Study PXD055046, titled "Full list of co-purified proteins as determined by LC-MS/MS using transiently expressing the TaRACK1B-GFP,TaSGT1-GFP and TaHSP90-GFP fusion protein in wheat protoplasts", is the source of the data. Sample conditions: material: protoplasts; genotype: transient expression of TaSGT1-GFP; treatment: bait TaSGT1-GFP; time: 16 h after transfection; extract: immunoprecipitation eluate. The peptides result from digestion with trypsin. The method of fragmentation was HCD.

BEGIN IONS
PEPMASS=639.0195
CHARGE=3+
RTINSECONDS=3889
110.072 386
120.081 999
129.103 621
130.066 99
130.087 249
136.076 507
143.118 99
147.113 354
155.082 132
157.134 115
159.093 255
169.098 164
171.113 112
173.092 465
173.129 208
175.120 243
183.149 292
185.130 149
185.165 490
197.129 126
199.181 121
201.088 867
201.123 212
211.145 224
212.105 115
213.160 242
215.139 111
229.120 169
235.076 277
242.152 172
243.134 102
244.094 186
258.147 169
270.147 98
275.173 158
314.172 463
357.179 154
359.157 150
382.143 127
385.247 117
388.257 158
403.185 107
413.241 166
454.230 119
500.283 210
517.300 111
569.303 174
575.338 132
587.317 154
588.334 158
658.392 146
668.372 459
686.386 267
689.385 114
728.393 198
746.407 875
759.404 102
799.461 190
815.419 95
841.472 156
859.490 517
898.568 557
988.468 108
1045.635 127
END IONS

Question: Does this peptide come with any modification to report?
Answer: No modifications to list.

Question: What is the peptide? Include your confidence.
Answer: AEIVSSIDQLLGTAEIQK [very high]

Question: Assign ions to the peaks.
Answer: 129.103 [y1-H2O], 130.087 [y1-NH3], 147.113 [y1], 173.092 [a2], 201.088 [b2], 258.147 [y2-NH3], 275.173 [y2], 314.172 [b3], 357.179 [int IDQ], 359.157 [int GTAE], 385.247 [a4], 388.257 [y3], 403.185 [int SSID], 413.241 [b4], 517.300 [y4], 588.334 [y5], 689.385 [y6], 728.393 [y7-H2O], 746.407 [y7], 815.419 [b8], 859.490 [y8]

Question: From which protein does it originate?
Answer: Uncharacterized protein (CFC21_036054, A0A9R1F7U2), residues 456 to 473; the same sequence is also encoded elsewhere (other genes: 1).

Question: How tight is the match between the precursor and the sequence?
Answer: That is an error of +3.0 ppm, since the calculated m/z is 639.0176.

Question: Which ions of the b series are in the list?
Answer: b2, b3, b4 and b8.